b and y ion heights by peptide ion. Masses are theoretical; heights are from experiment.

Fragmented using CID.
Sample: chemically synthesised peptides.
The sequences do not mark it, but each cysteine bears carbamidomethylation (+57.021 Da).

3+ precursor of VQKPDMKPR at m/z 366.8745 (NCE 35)
```
(228.134 7) "b2"
(266.157 100) "y4(2+)"
(272.172 22) "y2"
(372.197 2) "y6(2+)"
(400.267 5) "y3"
(414.226 1) "b7(2+)"
(436.245 29) "y7(2+)"
(500.274 12) "y8(2+)"
(531.307 2) "y4"
(568.309 38) "b5"
(743.387 3) "y6"
```

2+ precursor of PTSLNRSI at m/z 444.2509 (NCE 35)
```
(199.108 24) "b2"
(219.134 2) "y2"
(286.140 4) "b3"
(335.188 6) "b6(2+)"
(375.235 4) "y3"
(378.704 21) "b7(2+)"
(395.725 2) "y7(2+)"
(399.224 4) "b4"
(489.278 24) "y4"
(602.362 15) "y5"
(669.368 2) "b6"
(689.394 100) "y6"
(756.400 3) "b7"
(790.442 29) "y7"
```

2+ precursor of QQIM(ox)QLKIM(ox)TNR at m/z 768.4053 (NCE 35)
```
(390.210 11) "y3"
(500.286 11) "b8(2+)"
(537.245 33) "y4"
(583.805 11) "y9(2+)"
(640.347 56) "y10(2+)"
(650.329 44) "y5"
(704.376 100) "y11(2+)"
(758.387 44) "b6"
(778.424 44) "y6"
(891.508 22) "y7"
(999.566 11) "b8"
(1019.567 33) "y8"
(1166.602 11) "y9"
(1279.686 11) "y10"
```

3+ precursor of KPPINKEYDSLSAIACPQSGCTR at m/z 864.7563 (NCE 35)
```
(276.167 1) "y2"
(290.629 1) "y5(2+)"
(323.208 1) "b3"
(403.185 5) "y7(2+)"
(404.240 2) "b7(2+)"
(436.292 5) "b4"
(483.200 11) "y8(2+)"
(493.219 3) "y4"
(518.719 1) "y9(2+)"
(543.285 4) "b9(2+)"
(550.335 3) "b5"
(575.261 4) "y10(2+)"
(580.251 10) "y5"
(586.801 4) "b10(2+)"
(610.779 3) "y11(2+)"
(643.343 12) "b11(2+)"
(654.295 4) "y12(2+)"
(678.430 6) "b6"
(686.859 9) "b12(2+)"
(708.309 13) "y6"
(710.837 4) "y13(2+)"
(722.378 27) "b13(2+)"
(754.353 8) "y14(2+)"
(778.920 75) "b14(2+)"
(805.362 100) "y7"
(807.472 15) "b7"
(811.867 11) "y15(2+)"
(814.438 82) "b15(2+)"
(893.398 1) "y16(2+)"
(894.453 59) "b16(2+)"
(942.980 2) "b17(2+)"
(957.920 5) "y17(2+)"
(965.393 68) "y8"
(970.536 4) "b8"
(1007.009 11) "b18(2+)"
(1021.967 2) "y18(2+)"
(1036.430 69) "y9"
(1050.525 9) "b19(2+)"
(1079.036 3) "b20(2+)"
(1085.563 7) "b9"
(1135.531 3) "y20(2+)"
(1149.514 18) "y10"
(1159.051 5) "b21(2+)"
(1172.595 3) "b10"
(1184.057 6) "y21(2+)"
(1209.575 10) "b22(2+)"
(1220.551 6) "y11"
(1232.583 14) "y22(2+)"
(1285.679 3) "b11"
(1307.583 6) "y12"
(1372.711 3) "b12"
(1443.748 2) "b13"
(1627.869 2) "b15"
```